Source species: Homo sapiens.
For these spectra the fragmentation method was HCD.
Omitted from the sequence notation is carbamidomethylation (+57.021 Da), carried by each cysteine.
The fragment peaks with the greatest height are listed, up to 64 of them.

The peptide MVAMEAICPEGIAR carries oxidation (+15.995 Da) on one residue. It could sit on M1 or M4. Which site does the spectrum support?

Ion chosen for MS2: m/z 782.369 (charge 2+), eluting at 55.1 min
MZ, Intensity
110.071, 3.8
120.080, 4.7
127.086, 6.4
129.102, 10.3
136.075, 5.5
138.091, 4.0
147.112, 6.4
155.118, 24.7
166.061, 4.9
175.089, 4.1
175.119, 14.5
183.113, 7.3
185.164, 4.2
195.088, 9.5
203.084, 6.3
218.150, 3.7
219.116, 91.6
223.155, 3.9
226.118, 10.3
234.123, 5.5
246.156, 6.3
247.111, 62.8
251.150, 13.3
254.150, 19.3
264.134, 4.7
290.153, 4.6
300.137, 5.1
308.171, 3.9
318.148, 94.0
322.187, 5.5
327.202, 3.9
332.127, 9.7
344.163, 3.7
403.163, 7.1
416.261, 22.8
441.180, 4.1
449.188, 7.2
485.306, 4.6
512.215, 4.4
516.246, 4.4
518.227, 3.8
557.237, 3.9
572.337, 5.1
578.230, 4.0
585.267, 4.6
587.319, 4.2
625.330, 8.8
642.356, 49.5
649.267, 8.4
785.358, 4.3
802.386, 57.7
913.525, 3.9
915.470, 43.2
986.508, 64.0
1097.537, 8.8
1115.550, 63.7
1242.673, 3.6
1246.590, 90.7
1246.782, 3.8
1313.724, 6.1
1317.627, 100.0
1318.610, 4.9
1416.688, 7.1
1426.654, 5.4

Assigned site M1: M[+15.9949]VAMEAICPEGIAR. The signal assigned to b3 at 318.148, y11 at 1246.590 and y12 at 1317.627 is compatible with M1 and not with M4.

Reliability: 99%
Fragment matches:
1317.627 → y12
318.148 → b3
219.116 → a2
1246.590 → y11
986.508 → y9
1115.550 → y10
247.111 → b2
802.386 → y7
642.356 → y6
915.470 → y8
416.261 → y4
254.150 → b3-CH4SO
175.119 → y1
332.127 → int AME
625.330 → y6-NH3
1097.537 → y10-H2O
649.267 → b6
183.113 → b2-CH4SO
449.188 → b4
1416.688 → y13
403.163 → int AMEA
203.084 → int AM
246.156 → y2
300.137 → b3-H2O
290.153 → a3
585.267 → b6-CH4SO
785.358 → y7-NH3
175.089 → int AM-CO
578.230 → b5